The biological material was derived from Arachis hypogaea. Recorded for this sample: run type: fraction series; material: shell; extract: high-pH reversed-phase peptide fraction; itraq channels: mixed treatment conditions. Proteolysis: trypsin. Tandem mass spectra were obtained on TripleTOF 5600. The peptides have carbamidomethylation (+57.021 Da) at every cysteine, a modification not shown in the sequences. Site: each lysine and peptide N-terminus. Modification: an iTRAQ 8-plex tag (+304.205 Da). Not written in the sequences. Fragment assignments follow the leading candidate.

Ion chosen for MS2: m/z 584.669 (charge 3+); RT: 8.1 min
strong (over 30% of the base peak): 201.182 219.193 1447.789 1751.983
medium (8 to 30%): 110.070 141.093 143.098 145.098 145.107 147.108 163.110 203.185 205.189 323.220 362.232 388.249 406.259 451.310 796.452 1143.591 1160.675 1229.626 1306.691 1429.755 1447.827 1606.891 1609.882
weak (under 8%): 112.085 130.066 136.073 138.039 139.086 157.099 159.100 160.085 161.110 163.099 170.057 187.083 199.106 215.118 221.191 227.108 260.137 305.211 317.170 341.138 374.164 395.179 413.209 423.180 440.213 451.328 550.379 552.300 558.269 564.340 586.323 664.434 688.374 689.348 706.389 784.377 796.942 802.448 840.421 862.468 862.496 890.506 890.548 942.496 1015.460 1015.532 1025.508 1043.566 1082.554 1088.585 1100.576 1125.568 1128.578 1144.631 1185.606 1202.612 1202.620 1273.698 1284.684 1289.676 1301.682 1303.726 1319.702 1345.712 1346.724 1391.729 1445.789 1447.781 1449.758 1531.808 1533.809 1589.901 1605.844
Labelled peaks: 451.310 y1, 406.259 b1, 1160.675 y8, 1185.606 b8-NH3, 664.434 y3, 1301.682 b9, 706.389 b4, 564.340 a2, 550.379 y2, 1346.724 y9, 1088.585 b7, 1202.620 b8, 305.211 whole tag, 1284.684 b9-NH3, 1273.698 a9, 862.496 b5, 942.496 b6-NH3, 688.374 b4-H2O
Peptide call: TWGGRPENVK
Posterior probability: 90%
Chemical formula: C64[13C]14H126N22[15N]2O21; Matched intensity: 14%; Cleavages seen: 7 of 9; Neutral mass: 1750.985 Da